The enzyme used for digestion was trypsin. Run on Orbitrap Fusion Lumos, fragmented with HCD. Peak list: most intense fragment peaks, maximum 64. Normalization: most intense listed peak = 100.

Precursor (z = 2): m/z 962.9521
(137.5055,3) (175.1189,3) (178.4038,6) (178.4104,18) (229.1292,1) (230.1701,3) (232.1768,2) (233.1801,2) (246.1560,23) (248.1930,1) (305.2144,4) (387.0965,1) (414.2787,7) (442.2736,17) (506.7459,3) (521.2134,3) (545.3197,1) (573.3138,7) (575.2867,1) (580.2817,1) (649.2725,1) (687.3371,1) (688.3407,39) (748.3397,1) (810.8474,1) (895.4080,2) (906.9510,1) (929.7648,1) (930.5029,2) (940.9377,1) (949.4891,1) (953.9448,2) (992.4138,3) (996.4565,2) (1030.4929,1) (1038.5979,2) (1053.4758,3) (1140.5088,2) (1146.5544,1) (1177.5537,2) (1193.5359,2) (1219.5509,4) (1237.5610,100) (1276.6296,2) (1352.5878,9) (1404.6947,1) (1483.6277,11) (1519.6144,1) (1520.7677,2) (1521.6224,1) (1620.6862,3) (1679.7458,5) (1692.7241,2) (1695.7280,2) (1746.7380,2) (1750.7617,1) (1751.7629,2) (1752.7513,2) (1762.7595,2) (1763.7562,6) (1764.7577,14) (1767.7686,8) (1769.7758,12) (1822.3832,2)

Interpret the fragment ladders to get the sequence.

A neutral mass of 1923.890 Da follows from the precursor at m/z 962.9521 with charge 2+.

y ladder from the C-terminus, baseline water + proton = 19.018:
y1 175.1189: +156.1011 = R
y2 246.1560: +71.0371 = A
y4 521.2134: +275.0574 = a gap consistent with C(+57.02) + D
y5 649.2725: +128.0591 = Q
y6 748.3397: +99.0672 = V
y7 895.4080: +147.0683 = F
y8 996.4565: +101.0485 = T
y9 1053.4758: +57.0193 = G
y10 1140.5088: +87.0330 = S
y11 1237.5610: +97.0522 = P
y12 1352.5878: +115.0268 = D
y13 1483.6277: +131.0399 = M
Delta (MH+ - last y): 441.27 = H with the terminal +304.21

b series read N-terminus first; origin at a proton (1.007):
b1 442.2736: +441.2663 = H with the terminal +304.21
b2 573.3138: +131.0402 = M
b3 688.3407: +115.0269 = D
b 1030.4929: +342.1522 = a gap (residues unknown)
b 1177.5537: +147.0608 = F
b 1276.6296: +99.0759 = V
b 1404.6947: +128.0651 = Q
b 1679.7458: +275.0511 = a gap consistent with C(+57.02) + D
Step from the final b ion to the whole peptide (MH+ - H2O): 227.14 = a gap consistent with A + R, or L/I + N, or Q + V

The steps fix [TMTpro]-HMDPSGTFVQ<gap 275.0511>AR, where a mass stands for residues that they leave open.

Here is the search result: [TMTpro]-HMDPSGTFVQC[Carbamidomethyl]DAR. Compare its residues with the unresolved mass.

275.0511 Da is C[Carbamidomethyl]D, whose residues add up to 275.058.
Its calculated mass is 1923.889 Da, and the precursor gives 1923.890.

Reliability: 99%
Assignments:
175.1189: y1
246.1560: y2
521.2134: y4
649.2725: y5
748.3397: y6
895.4080: y7
996.4565: y8
1053.4758: y9
1140.5088: y10
1237.5610: y11
1352.5878: y12
1483.6277: y13
442.2736: b1
573.3138: b2
688.3407: b3
1030.4929: b7
1177.5537: b8
1276.6296: b9
1404.6947: b10
1679.7458: b12
229.1292: y2-NH3
1219.5509: y11-H2O
506.7459: b7-H2O++
580.2817: b8-H2O++
414.2787: a1
545.3197: a2
953.9448: p-H2O++
305.2144: tag ion